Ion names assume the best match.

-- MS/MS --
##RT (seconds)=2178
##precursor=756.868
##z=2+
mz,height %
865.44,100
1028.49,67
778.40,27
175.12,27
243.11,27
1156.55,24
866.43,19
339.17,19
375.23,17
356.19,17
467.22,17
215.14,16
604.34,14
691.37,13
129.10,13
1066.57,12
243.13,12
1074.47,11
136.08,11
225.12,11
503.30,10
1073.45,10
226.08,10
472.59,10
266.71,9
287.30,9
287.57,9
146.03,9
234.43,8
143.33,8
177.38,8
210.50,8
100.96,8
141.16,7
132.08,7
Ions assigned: {"y1 +R": 175.12, "y3 +TV": 375.23, "y4 +Q": 503.30, "y5 +T": 604.34, "y6 +S": 691.37, "y7 +S": 778.40, "y8 +S": 865.44, "y9 +Y": 1028.49, "y10 +Q": 1156.55, "b2 +EL": 243.13, "b2-H2O": 225.12, "b3-H2O": 339.17, "b4-H2O": 467.22, "a2": 215.14, "internal NQ": 243.11, "internal LNQ": 356.19, "imm Y": 136.08}
Proposed peptide: ELNQYSSSTQTVR
P(correct): 99%
PTMs: none | Elemental formula: C62H101N19O25 | Calculated monoisotopic mass: 1511.7216 Da | Share of listed intensity explained: 71% | Bonds covered: 10 of 12 | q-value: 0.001 | From protein: Lipoxygenase (AXG93_2381s1250, A0A176VNA9) | Position in protein: 78-90 | Taxon: Marchantia polymorpha | Observed mass: 1511.721 Da | Stretches of unproven order: E1-L2, T11-V12

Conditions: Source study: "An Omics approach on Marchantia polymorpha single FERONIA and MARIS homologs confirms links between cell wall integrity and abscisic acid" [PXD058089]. The sample was obtained from Marchantia polymorpha. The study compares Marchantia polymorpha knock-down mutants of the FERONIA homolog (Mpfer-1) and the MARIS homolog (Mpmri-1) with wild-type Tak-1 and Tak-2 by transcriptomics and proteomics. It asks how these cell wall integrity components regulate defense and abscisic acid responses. Sample conditions: run type: fraction series; material: thallus with rhizoids; pooled conditions: Tak-1, Tak-2, Mpfer-1, Mpmri-1; extract: strong cation exchange fractionation; fraction: SCX fraction 6. The proteins had been digested by trypsin. Instrument used: Q Exactive Plus. Fragmentation used: HCD.